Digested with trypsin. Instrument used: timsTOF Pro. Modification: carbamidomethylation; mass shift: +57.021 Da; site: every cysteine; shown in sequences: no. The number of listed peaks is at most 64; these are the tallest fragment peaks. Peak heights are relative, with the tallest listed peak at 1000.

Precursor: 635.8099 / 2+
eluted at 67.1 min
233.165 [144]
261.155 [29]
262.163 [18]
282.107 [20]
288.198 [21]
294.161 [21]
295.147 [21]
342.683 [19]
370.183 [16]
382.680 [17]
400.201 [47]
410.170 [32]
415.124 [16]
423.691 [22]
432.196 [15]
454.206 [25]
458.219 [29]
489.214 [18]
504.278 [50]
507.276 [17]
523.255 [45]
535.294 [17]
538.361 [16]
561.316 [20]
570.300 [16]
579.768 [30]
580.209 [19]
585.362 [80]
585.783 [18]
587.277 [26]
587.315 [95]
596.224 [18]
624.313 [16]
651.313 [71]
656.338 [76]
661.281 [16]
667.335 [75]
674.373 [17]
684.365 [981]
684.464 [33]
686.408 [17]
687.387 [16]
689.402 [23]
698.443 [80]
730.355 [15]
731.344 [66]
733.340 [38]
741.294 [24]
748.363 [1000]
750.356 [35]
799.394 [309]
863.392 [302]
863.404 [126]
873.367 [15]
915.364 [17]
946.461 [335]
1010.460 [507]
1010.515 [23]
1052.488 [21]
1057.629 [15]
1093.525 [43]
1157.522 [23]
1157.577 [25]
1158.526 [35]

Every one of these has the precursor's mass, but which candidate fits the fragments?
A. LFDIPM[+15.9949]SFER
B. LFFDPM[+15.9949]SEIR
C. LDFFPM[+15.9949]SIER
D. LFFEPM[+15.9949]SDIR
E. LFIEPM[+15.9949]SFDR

Best fit: B
Per candidate, the matched b and y ions number 3 for A, 10 for B, 5 for C, 6 for D and 3 for E.

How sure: very high, 99%
Fragment assignments: 233.165 = a2 | 261.155 = b2 | 288.198 = y2 | 400.201 = y7-CH4SO(2+) | 410.170 = FFD internal | 423.691 = y7-NH3(2+) | 432.196 = y7(2+) | 504.278 = y4 | 523.255 = b4 | 587.315 = y5-CH4SO | 651.313 = y5 | 684.365 = y6-CH4SO | 730.355 = y6-H2O | 731.344 = y6-NH3 | 748.363 = y6 | 799.394 = y7-CH4SO | 863.392 = y7 | 946.461 = y8-CH4SO | 1010.460 = y8 | 1093.525 = y9-CH4SO | 1157.522 = y9